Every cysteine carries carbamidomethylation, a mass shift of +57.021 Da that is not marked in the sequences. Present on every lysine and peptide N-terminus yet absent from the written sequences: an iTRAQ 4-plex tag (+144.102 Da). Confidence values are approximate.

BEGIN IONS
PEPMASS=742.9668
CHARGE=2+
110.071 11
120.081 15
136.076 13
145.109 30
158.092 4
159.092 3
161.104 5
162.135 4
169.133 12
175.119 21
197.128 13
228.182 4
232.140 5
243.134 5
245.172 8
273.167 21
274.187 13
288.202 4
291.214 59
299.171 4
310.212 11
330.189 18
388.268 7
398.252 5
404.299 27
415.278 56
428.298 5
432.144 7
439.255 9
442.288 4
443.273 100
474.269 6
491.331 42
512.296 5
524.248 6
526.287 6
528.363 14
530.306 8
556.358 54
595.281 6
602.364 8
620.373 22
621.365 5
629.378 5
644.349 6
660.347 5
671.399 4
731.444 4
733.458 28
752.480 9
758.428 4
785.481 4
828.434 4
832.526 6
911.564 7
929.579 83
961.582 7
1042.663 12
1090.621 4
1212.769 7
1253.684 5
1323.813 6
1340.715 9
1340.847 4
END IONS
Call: QGLLPVLESLK
Assignment confidence: 0.99
Chemical formula: C63[13C]6H121N15[15N]2O18; Monoisotopic mass: 1483.9218 Da; Precursor error: -1.8 ppm; Intensity explained: 75%; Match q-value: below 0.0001; Protein's organism: Bos taurus; Measured neutral mass: 1483.919 Da
Explained peaks: 145.109 -> whole tag, 169.133 -> internal PV-CO, 197.128 -> internal PV, 243.134 -> internal LE, 245.172 -> a1, 273.167 -> b1, 274.187 -> y1-NH3, 291.214 -> y1, 310.212 -> internal LPV, 330.189 -> b2, 404.299 -> y2, 415.278 -> a3, 439.255 -> internal PVLE, 443.273 -> b3, 491.331 -> y3, 526.287 -> internal PVLES, 528.363 -> a4, 556.358 -> b4, 602.364 -> y4-H2O, 620.373 -> y4, 733.458 -> y5, 752.480 -> b6, 832.526 -> y6, 911.564 -> y7-H2O, 929.579 -> y7, 1042.663 -> y8, 1212.769 -> y10

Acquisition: The sample was sourced from Mus musculus. Cmtm4 knockout mice made by CRISPR-Cas9 show male infertility. Sperm proteins from pooled knockout and wild-type mice were compared by iTRAQ-labelled quantitative proteomics. Digestion: trypsin. The instrument in this experiment was Q Exactive.